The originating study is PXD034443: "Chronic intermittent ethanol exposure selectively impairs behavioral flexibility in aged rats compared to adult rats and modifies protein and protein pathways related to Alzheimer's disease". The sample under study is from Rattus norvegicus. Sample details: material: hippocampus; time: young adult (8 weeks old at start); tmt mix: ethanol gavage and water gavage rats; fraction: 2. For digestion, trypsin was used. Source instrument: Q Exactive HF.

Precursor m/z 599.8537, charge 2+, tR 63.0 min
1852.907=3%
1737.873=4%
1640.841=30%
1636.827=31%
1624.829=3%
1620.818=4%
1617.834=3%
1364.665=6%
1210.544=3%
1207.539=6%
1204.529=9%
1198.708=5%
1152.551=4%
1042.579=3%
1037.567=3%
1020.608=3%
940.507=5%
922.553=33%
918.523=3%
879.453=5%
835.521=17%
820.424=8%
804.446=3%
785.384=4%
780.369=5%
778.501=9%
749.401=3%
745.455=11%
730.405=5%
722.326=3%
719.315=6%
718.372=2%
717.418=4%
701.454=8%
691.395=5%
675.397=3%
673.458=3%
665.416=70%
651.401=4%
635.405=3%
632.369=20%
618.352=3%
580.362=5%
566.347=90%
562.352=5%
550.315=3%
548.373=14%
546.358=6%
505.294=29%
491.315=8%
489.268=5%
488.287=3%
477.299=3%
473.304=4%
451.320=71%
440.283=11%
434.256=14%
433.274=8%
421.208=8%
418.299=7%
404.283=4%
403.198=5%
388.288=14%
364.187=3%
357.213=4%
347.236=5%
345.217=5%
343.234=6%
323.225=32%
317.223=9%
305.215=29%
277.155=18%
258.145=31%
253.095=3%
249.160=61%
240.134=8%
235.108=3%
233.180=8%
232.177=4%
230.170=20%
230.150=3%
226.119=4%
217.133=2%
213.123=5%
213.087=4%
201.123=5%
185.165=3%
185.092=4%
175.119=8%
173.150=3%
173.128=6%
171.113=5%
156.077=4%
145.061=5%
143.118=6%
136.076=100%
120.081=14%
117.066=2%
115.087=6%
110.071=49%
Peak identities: y1 = 451.320; y2 = 566.347; y3 = 665.416; y4 = 778.501; y5 = 835.521; y6 = 922.553; b2 = 277.155; b3 = 364.187; b4 = 421.208; b4-18 = 403.198; a2 = 249.160; p = 1198.708; internal SG-28 = 117.066; internal GL-28 = 143.118; internal SG = 145.061; internal GL = 171.113; internal LS-28 = 173.128; internal LS = 201.123; internal LSG-18 = 240.134; internal LSG = 258.145; internal SGLV = 357.213; imm Y = 136.076; intact tag = 305.215
Call: YLSGLVDK[TMTpro]
How sure: 0.99
Modifications: a TMTpro tag on K8 | Molecular formula: C49[13C]7H92N10[15N]2O16 | Mass error: -0.1 ppm | Intensity explained: 51% | Cleavages seen: 6 of 7 | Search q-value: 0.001